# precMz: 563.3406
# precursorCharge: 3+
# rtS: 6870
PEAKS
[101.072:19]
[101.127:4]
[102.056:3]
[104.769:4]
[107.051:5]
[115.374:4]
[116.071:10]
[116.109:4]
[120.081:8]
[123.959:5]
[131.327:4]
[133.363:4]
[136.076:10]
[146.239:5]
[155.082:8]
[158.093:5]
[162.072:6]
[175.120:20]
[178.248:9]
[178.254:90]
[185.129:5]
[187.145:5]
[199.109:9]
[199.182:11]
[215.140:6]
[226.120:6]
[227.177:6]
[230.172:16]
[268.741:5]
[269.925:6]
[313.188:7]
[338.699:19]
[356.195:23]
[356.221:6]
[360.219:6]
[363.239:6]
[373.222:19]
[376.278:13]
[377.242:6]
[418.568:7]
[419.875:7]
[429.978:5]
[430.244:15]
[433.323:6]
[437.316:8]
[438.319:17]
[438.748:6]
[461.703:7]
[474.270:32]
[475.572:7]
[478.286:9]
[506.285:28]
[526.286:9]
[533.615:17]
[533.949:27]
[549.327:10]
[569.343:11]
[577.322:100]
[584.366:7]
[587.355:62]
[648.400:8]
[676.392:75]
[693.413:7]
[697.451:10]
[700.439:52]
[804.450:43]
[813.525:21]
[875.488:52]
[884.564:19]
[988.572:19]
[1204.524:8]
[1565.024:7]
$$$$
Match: [TMT6plex]-FQ[Deamidated]AVQALILTPTR - 0.99
Formula: C75[13C]4H131N18[15N]O21; Monoisotopic mass: 1686.9871 Da; Mass error: +7.6 ppm; Backbone bonds with an ion: 11 of 12; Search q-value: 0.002; From protein: ATP-dependent RNA helicase CshA (Dhaf_3118, B8G080); Protein positions: 73-85; Organism: Desulfitobacterium hafniense; Neutral mass: 1687.000 Da
Fragment assignments: imm. Q 101.072, imm. F 120.081, y1-17 158.093, y1 175.120, int(AL) 185.129, int(LT-28) 187.145, int(TP) 199.109, int(LI-28) 199.182, int(LT) 215.140, int(LI) 227.177, whole tag 230.172, int(QAL) 313.188, y3-17 356.195, y3 373.222, b1 377.242, y4 474.270, a2 478.286, b2 506.285, a3 549.327, y5-18 569.343, b3 577.322, y5 587.355, a4 648.400, b4 676.392, y6 700.439, b5 804.450, y7 813.525, b6 875.488, y8 884.564, b7 988.572

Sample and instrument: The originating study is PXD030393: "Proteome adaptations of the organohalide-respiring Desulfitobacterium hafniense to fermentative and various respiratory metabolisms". The sample comes from Desulfitobacterium hafniense DCB-2. Recorded for this sample: strain: DCB-2; material: cells; extract: OFF-Gel peptide fraction; fraction: 07. Digestion: trypsin. Tandem mass spectra were obtained on Orbitrap Fusion Lumos by means of HCD fragmentation.